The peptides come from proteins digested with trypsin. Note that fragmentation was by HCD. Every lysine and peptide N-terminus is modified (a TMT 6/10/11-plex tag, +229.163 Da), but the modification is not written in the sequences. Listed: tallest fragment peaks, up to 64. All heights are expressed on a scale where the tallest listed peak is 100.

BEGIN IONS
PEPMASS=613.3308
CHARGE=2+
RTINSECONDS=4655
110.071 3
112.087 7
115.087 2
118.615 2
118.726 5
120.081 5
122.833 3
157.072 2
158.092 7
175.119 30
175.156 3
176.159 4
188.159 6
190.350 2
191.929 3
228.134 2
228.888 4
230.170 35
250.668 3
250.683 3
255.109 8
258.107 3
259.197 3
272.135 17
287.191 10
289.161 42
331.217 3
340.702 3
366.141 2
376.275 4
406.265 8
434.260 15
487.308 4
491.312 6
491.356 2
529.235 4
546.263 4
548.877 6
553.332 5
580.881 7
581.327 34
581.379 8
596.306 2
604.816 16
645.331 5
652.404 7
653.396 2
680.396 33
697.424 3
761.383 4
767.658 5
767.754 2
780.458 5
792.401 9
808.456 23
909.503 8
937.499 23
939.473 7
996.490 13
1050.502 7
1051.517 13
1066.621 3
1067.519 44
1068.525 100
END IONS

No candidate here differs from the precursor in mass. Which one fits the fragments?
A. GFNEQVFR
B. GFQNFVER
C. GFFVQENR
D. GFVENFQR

Chosen: C (GFFVQENR).

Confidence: 99%
Interpreted peaks: 175.12 y1 | 289.16 y2 | 546.26 y4 | 645.33 y5 | 792.40 y6 | 939.47 y7 | 287.19 b1 | 434.26 b2 | 581.33 b3 | 680.40 b4 | 808.46 b5 | 937.50 b6 | 158.09 y1-NH3 | 272.14 y2-NH3 | 529.24 y4-NH3 | 259.20 a1 | 406.27 a2 | 553.33 a3 | 652.40 a4 | 780.46 a5 | 909.50 a6 | 604.82 p-NH3(2+) | 228.13 VQ internal | 258.11 QE internal | 112.09 immonium R-NH3 | 120.08 immonium F | 230.17 cleaved tag